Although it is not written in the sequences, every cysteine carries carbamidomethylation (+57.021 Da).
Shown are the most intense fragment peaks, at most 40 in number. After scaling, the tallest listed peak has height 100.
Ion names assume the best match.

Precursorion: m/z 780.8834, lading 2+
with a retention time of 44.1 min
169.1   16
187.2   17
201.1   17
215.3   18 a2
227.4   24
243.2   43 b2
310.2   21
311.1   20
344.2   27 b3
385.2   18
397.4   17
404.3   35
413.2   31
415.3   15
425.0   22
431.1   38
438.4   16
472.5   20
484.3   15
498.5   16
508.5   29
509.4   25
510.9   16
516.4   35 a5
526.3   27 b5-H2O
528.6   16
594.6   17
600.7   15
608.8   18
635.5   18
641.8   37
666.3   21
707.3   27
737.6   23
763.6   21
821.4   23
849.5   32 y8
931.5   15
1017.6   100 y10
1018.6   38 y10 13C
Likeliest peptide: LETSLPAPSASACEK (high, 99%)
Modified residues: only the fixed ones; Formula: C65H109N17O25S; Calculated monoisotopic mass: 1559.7501 Da; Matched intensity: 32%; Bond coverage: 4 of 14; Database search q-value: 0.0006; Residues the ladder does not order: L1-E2, S4-L5, P6-A7, P8-K15

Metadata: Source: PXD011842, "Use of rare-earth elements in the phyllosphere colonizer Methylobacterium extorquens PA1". The biological material was derived from Methylorubrum extorquens PA1. The sample: strain: PA1; material: bacterial cells. Enzymatic digestion was performed using trypsin. Acquisition details: instrument Orbitrap Fusion, fragmentation HCD. The fragment scans are low resolution (about ±0.5 m/z).